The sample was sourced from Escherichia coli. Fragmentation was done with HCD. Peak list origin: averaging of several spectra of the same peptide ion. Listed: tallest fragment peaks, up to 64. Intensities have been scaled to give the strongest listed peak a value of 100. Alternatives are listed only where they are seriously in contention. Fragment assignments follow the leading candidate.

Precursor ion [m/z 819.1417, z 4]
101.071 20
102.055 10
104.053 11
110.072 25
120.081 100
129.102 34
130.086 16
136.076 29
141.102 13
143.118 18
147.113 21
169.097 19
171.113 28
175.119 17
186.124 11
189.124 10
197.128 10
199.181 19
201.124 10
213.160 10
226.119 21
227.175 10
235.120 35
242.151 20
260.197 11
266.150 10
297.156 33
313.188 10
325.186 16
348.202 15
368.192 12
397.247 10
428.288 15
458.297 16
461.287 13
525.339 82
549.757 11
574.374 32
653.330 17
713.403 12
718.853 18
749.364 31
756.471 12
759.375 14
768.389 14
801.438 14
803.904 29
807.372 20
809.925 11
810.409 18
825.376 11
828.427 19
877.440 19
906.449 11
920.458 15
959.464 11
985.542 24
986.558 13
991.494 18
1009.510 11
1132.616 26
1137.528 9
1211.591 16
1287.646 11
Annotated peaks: 147.113 is y1+ +K, 260.197 is y2+ +L, 428.288 is y4+ +PA, 525.339 is y5+ +P, 713.403 is y7+ +GM, 828.427 is y8+ +D, 959.464 is y9+ +M, 749.364 is b6+, 549.757 is b9++ +PHD, 1211.591 is b10+ +I, 718.853 is b12++ +PQ, 768.389 is b13++ +V, 803.904 is b14++ +A, 877.440 is b15++ +F, 991.494 is b17++ +ID, 129.102 is y1-H2O+, 130.086 is y1-NH3+, 825.376 is y15-H2O++, 1137.528 is y21-NH3++, 759.375 is b13-H2O++, 141.102 is PA-CO internal, 143.118 is VA-CO internal, 169.097 is PA internal, 171.113 is VA internal, 226.119 is PQ internal, 235.120 is PH internal, 266.150 is PPA internal, 325.186 is PQV internal, 101.071 is immonium Q, 104.053 is immonium M, 110.072 is immonium H, 120.081 is immonium F
Possible peptides:
  KFVC[Carbamidomethyl]VDPHDIPQVAFIDADM[Oxidation]MDGMPPALK (good)
  KFVC[Carbamidomethyl]VDPHDIPQVAFIDADMM[Oxidation]DGMPPALK (speculative)
Same sequence; the site is what is uncertain.
Explained intensity: 59%; Bonds covered: 15 of 28; Protein: Lactaldehyde reductase (fucO, P0A9S1); Residues: 161-189